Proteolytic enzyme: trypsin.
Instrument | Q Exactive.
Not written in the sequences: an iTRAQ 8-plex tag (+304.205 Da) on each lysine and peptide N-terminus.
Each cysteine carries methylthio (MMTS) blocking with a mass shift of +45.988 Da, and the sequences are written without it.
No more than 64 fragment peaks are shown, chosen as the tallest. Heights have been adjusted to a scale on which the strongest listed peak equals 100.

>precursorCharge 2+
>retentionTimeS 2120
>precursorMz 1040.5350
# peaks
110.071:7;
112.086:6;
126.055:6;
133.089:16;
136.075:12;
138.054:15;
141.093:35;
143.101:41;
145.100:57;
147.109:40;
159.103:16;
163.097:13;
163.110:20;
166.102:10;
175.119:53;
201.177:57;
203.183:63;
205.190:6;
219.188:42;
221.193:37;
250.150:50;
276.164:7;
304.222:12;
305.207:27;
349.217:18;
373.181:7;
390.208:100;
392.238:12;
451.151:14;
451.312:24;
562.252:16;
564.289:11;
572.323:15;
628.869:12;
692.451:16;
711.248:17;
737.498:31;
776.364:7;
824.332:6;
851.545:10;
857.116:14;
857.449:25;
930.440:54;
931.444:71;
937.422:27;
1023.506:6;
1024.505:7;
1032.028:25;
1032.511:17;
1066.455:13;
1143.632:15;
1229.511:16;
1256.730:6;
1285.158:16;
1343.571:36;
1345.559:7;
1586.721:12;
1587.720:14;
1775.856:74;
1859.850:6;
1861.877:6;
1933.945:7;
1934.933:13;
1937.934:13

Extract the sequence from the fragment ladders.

The precursor ion at m/z 1040.5350 carries charge 2+, so its neutral mass is 2079.055 Da.

y series (read from the C-terminus; start 19.018, water plus a proton):
y1 175.119: +156.101 = R
y2 276.164: +101.045 = T
y3 390.208: +114.044 = N
y5 562.252: +172.044 = a gap that fits D + G (order open)
y6 711.248: +148.996 = C(+45.99)
y7 824.332: +113.084 = L/I
y8 937.422: +113.090 = L/I
y9 1066.455: +129.033 = E
y10 1229.511: +163.056 = Y
y11 1343.571: +114.060 = N
MH+ minus the last y ion: 736.49 = K(+304.21) with the terminal +304.21

b series, reading in from the N-terminus, initial value a proton (1.007):
b1 737.498: +736.491 = K(+304.21) with the terminal +304.21
b2 851.545: +114.047 = N
b4 1143.632: +292.087 = a gap that fits E + Y (order open)
b5 1256.730: +113.098 = L/I

Result: KNYELLC[gap 172.044]NTR, incomplete where a mass is shown. L stands for leucine or isoleucine, which have the same mass.

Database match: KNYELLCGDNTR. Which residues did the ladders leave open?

172.044 Da is GD, whose residues add up to 172.048.
The peptide's calculated mass is 2079.070 Da.

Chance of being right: 99%
Assigned peaks: 175.119 y1 | 276.164 y2 | 390.208 y3 | 562.252 y5 | 711.248 y6 | 824.332 y7 | 937.422 y8 | 1066.455 y9 | 1229.511 y10 | 1343.571 y11 | 737.498 b1 | 851.545 b2 | 1143.632 b4 | 1256.730 b5 | 373.181 y3-NH3 | 1032.028 prec-NH3²⁺ | 112.086 immonium R-NH3 | 136.075 immonium Y